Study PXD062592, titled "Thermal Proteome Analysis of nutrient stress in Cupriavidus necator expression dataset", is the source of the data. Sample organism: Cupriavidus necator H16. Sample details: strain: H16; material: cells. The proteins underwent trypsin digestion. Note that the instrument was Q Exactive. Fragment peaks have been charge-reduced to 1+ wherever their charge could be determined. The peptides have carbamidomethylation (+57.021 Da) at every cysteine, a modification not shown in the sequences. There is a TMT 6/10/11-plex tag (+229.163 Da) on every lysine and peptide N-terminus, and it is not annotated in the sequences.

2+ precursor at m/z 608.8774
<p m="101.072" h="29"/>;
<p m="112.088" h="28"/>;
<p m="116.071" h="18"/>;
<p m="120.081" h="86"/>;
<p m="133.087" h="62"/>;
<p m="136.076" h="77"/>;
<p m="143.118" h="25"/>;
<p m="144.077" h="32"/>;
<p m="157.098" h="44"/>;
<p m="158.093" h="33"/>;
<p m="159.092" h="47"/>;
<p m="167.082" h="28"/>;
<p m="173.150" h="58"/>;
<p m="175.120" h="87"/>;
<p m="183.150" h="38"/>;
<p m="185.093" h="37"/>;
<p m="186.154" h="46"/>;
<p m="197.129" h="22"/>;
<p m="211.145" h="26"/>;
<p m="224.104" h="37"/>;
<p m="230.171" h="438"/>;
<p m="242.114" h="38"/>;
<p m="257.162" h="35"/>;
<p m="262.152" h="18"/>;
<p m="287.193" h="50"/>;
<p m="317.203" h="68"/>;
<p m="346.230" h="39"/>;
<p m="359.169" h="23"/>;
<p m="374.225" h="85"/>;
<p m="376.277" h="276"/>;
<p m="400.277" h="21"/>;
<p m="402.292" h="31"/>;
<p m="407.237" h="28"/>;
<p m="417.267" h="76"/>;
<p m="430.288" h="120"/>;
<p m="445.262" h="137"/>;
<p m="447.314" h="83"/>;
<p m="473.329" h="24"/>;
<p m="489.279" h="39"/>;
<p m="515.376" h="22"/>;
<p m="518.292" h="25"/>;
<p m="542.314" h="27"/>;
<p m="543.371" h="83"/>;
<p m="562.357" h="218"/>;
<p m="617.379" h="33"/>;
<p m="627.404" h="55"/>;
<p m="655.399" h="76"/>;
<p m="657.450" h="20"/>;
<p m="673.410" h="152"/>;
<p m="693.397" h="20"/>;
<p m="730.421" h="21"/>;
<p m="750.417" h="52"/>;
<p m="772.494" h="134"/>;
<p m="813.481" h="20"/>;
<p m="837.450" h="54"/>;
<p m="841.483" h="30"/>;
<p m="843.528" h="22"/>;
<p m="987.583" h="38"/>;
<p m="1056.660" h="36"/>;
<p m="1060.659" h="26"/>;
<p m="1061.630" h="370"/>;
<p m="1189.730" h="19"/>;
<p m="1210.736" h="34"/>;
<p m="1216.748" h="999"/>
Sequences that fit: {"GSAPIWK": "98%"}
Modified residues: only the fixed ones
Molecular formula: C52[13C]8H95N11[15N]2O13
Precursor error: +1.7 ppm
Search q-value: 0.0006
Source protein: ABC-type transporter, periplasmic component (H16_A0935, Q0KD40)
Residues: 336-342
Species: Cupriavidus necator
Observed mass: 1215.740 Da
Identified fragments: y1 +K at 376.277, y2 +W at 562.357, y4 +PI at 772.494, y5 +A at 843.528, b1 +G at 287.193, b2 +S at 374.225, b3 +A at 445.262, b4 +P at 542.314, b5 +I at 655.399, b6 +W at 841.483, a2 at 346.230, a3 at 417.267, a5 at 627.404, a6 at 813.481, parent at 1216.748, imm(W) at 159.092, tag ion at 230.171